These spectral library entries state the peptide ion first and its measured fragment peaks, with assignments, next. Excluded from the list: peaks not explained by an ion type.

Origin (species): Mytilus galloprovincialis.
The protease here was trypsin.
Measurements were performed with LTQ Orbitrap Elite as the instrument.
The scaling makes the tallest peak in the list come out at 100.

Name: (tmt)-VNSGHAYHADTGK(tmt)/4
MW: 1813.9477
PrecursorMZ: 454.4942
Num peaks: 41
136.075 8 Imm-Y
141.065 3 internal TG-H2O
159.076 3 internal TG
167.093 3 internal GH-CO
181.108 5 internal HA-CO
187.071 3 internal AD
195.087 4 internal GH
209.103 15 internal HA
230.170 38 intact tag
266.125 2 internal GHA
273.134 9 internal YH-CO
301.129 10 internal YH
301.243 13 a1
324.130 12 internal HAD
329.238 26 b1
372.166 22 internal HAY
376.275 25 y1
415.285 5 a2
433.297 80 y2
443.281 36 b2
487.194 3 internal YHAD
502.320 12 a3
512.303 7 b3-H2O
516.334 3 y3-H2O
530.313 21 b3
534.344 46 y3
559.339 15 a4
569.325 4 b4-H2O
570.309 3 b4-NH3
587.334 100 b4
631.361 10 y4-H2O
649.372 51 y4
696.398 6 a5
702.398 7 y5-H2O
720.408 36 y5
724.393 35 b5
767.435 5 a6
795.430 39 b6
857.469 7 y6
930.496 9 a7
958.492 22 b7
Confidence in the match: very strong, 99%

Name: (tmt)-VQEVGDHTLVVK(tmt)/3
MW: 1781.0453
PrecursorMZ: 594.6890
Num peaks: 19
110.071 64 Imm-H
187.144 2 internal TL-CO
215.138 4 internal TL
230.170 23 intact tag
301.242 2 a1
310.114 2 internal GDH
329.238 7 b1
376.275 30 y1
457.296 6 b2
475.343 33 y2
558.341 5 a3
574.412 29 y3
586.339 28 b3
657.410 2 a4
685.405 8 b4
687.494 24 y4
742.429 11 b5
788.542 15 y5
857.454 100 b6
Confidence in the match: very strong, 99%

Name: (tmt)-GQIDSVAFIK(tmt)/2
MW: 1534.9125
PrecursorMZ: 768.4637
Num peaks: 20
120.081 12 Imm-F
230.170 100 intact tag
259.197 10 a1
287.191 13 b1
376.275 58 y1
387.255 18 a2
415.250 33 b2
489.360 20 y2
500.338 15 a3
528.333 12 b3
636.428 28 y3
643.360 83 b4
707.465 32 y4
730.392 54 b5
801.463 16 a6
829.462 53 b6
893.568 30 y6
900.499 81 b7
1008.596 20 y7
1047.568 45 b8
Confidence in the match: very strong, 99%

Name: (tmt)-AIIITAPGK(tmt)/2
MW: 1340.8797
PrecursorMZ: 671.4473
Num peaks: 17
230.170 100 intact tag
273.213 12 a1
301.208 55 b1
376.278 24 y1
386.297 16 a2
414.292 47 b2
499.379 8 a3
527.376 66 b3
530.351 78 y3
601.388 21 y4
640.462 33 b4
702.435 29 y5
723.496 15 b5-H2O
741.507 31 b5
812.546 17 b6
815.523 21 y6
928.606 15 y7
Confidence in the match: very strong, 99%

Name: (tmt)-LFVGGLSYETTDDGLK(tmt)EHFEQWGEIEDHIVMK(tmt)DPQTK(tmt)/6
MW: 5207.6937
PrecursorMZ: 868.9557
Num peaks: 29
102.055 6 Imm-E
110.071 56 Imm-H
120.081 13 Imm-F
136.076 47 Imm-Y
159.092 8 Imm-W
230.171 34 intact tag
293.114 4 internal YE
343.255 11 b1
376.277 15 y1
477.323 5 y2
490.323 19 b2
589.393 18 b3
604.334 4 internal MK(tmt)D
646.414 20 b4
653.385 5 y7 2+
657.412 7 internal GLK(tmt)E
702.437 59 y4
702.917 7 y8 2+
703.438 100 b5
788.522 10 a6
816.523 39 b6
817.463 7 y5
885.543 23 b7-H2O
903.552 57 b7
1066.605 10 b8
1195.652 5 b9
1305.760 5 y7
1321.189 4 y18 2+
1627.815 4 b13
Confidence in the match: very strong, 99%